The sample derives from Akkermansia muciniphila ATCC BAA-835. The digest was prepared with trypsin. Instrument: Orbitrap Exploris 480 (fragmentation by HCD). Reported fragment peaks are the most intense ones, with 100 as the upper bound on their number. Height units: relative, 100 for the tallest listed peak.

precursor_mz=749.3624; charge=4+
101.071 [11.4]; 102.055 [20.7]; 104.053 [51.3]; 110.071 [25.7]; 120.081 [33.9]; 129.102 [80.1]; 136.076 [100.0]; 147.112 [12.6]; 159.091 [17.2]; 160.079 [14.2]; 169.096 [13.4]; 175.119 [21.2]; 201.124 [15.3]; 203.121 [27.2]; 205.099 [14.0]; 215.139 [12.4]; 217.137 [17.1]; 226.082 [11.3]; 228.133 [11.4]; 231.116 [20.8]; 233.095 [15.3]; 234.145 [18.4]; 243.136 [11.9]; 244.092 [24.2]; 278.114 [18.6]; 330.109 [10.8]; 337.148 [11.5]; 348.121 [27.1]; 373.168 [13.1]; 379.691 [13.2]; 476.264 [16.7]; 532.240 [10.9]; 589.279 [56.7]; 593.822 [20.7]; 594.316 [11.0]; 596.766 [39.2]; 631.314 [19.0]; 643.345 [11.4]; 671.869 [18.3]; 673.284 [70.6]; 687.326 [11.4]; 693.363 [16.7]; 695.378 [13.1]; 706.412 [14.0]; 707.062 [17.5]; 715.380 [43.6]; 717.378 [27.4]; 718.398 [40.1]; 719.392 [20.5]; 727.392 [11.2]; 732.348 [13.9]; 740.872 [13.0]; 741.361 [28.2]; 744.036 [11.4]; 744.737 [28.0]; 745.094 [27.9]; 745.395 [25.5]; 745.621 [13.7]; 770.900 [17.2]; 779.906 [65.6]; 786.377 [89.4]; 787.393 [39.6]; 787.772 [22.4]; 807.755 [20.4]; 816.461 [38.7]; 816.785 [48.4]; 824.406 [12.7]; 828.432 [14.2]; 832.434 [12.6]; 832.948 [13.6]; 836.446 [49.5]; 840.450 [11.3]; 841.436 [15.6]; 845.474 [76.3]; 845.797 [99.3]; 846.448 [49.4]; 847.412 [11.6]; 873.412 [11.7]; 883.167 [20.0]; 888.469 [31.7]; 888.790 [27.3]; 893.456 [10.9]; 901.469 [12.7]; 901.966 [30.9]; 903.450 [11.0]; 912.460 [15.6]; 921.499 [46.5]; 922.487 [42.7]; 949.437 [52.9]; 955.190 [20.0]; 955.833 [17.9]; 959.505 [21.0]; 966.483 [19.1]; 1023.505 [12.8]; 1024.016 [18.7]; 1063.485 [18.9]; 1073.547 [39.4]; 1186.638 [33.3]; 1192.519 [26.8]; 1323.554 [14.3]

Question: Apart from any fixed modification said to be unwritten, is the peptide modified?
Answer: No modifications to list.

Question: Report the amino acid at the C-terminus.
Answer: Lysine, K.

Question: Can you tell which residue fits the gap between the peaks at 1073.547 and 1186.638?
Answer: The gap comes to 113.091. The residue that fits is leucine or isoleucine (L/I), residue mass 113.084.

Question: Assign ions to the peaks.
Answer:
102.055: imm(E)
104.053: imm(M)
129.102: y1-H2O
136.076: imm(Y)
147.112: y1
234.145: y2
337.148: b6^2
532.240: b9^2
589.279: y5
593.822: y10^2
596.766: b10^2
643.345: y11^2
671.869: y12^2
673.284: b6
715.380: y13^2
717.378: y6
745.094: precursor-NH3^4
770.900: y14-H2O^2
779.906: y14^2
786.377: b7
836.446: y15^2
893.456: y16-NH3^2
901.966: y16^2
949.437: b8
959.505: y8
966.483: y17^2
1023.505: y18^2
1024.016: y18^2 iso1
1063.485: b9
1073.547: y9
1186.638: y10
1192.519: b10
1323.554: b11

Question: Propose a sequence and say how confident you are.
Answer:
1. TREGNDLYNEMIESGVINLEKPEESK (confidence 99%)

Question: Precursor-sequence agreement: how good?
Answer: m/z calculated: 749.3645. Resulting error: -2.8 ppm.

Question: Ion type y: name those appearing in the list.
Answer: y1, y2, y5, y6, y8, y9, y10, y11, y12, y13, y14, y15, y16, y17 and y18.

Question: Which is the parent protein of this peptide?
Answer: ATP synthase subunit beta (atpD, B2UNX4), residues 191 to 216.